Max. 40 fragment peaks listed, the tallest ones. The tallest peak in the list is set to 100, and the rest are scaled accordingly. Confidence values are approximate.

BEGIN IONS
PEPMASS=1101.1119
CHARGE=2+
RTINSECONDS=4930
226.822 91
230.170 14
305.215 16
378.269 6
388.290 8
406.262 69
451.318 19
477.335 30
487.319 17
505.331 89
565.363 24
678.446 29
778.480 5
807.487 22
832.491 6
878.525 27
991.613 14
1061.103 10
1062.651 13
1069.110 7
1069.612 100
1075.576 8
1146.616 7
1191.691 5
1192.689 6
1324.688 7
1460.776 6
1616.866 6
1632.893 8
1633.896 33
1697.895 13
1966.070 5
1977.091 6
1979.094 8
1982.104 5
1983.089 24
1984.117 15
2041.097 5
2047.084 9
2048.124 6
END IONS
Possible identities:
* [TMTpro]-TVPM[Oxidation]FNEALAELNK[TMTpro] - confident
Modifications: a TMTpro tag on the N-terminus, oxidation on M4 and a TMTpro tag on K14; Chemical formula: C86[13C]14H163N19[15N]4O29S; Calculated mass: 2200.2059 Da; Error: +1.5 ppm; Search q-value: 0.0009; Order not fixed by the main ion series: P3-N6
Ion assignments: b2 at 505.331 | b1 at 406.262 | a2 at 477.335 | y3 at 678.446 | y5 at 878.525 | y2 at 565.363 | y4 at 807.487 | y1 at 451.318 | b2-H2O at 487.319 | whole tag at 305.215 | y6 at 991.613 | y7 at 1062.651 | y12-CH4SO at 1632.893 | b7-CH4SO at 1075.576 | prec-CH4SO^2 at 1069.110 | b8-CH4SO at 1146.616 | b5-CH4SO at 832.491 | a1 at 378.269 | y8+i at 1192.689 | y8 at 1191.691

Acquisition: Protein digestion was performed with trypsin. MS/MS acquired on Orbitrap Fusion Lumos.